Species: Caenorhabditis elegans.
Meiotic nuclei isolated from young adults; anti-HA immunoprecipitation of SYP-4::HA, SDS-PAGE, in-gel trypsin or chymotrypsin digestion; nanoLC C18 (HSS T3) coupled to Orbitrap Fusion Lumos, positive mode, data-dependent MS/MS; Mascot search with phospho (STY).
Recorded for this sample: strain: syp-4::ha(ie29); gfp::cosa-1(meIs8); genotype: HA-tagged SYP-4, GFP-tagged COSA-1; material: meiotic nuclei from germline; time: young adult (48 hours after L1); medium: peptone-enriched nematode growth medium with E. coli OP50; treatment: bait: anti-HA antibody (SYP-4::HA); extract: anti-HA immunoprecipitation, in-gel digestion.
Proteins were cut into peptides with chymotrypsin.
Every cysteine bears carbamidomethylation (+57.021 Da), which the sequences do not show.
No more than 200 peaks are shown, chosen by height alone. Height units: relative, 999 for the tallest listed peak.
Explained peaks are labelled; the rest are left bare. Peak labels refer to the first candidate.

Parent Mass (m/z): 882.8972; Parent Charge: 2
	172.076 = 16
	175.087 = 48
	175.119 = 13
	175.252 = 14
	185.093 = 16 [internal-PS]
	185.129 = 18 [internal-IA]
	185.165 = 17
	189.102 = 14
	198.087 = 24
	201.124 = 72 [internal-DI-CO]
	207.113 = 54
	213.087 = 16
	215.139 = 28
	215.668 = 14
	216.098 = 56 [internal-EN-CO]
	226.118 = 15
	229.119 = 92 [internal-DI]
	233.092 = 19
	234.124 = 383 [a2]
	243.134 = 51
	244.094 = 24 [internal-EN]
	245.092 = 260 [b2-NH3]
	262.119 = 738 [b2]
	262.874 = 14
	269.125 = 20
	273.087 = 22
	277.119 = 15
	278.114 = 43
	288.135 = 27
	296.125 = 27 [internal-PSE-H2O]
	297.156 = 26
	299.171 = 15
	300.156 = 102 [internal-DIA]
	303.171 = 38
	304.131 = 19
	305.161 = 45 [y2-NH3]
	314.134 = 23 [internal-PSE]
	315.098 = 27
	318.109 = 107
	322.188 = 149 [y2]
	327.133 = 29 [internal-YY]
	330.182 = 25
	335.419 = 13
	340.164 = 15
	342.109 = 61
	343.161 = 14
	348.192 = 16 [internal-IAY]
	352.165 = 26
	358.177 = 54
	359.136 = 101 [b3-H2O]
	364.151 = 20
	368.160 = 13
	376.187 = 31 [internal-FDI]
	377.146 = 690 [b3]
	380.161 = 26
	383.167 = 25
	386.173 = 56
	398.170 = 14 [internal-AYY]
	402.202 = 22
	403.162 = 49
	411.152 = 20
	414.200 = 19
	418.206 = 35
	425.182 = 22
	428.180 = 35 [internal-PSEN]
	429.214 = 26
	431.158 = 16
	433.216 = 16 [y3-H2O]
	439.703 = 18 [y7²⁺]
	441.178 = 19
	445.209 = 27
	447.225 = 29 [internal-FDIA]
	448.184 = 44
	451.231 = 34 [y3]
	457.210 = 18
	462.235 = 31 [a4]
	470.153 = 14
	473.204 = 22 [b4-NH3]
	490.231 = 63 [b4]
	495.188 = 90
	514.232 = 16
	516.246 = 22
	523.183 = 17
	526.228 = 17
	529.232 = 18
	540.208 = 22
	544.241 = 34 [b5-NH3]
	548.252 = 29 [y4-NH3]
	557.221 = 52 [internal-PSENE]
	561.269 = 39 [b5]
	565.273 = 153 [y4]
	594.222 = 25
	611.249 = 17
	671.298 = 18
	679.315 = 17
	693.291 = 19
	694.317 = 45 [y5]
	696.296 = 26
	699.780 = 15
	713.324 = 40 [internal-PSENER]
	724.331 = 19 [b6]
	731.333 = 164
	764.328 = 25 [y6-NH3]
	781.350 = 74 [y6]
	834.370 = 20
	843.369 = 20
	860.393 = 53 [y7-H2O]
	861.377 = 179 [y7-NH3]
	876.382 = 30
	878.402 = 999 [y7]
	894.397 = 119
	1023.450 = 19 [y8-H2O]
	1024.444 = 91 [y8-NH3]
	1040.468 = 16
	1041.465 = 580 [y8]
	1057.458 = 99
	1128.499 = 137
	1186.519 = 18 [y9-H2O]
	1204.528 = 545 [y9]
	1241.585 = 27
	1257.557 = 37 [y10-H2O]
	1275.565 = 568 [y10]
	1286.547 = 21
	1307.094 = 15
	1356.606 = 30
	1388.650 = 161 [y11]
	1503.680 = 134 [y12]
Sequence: NFDIAYYPSENERF
Assignment confidence: almost certain, 99%
Modifications: none | Chemical formula: C81H109N19O26 | Calculated mass: 1763.7791 Da | Share of listed intensity explained: 74% | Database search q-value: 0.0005 | Source protein: thiosulfate sulfurtransferase (mpst-6, G5ECA0) | Organism: Caenorhabditis elegans | Neutral mass: 1763.780 Da | Order not shown by the fragments: N1-F2, R13-F14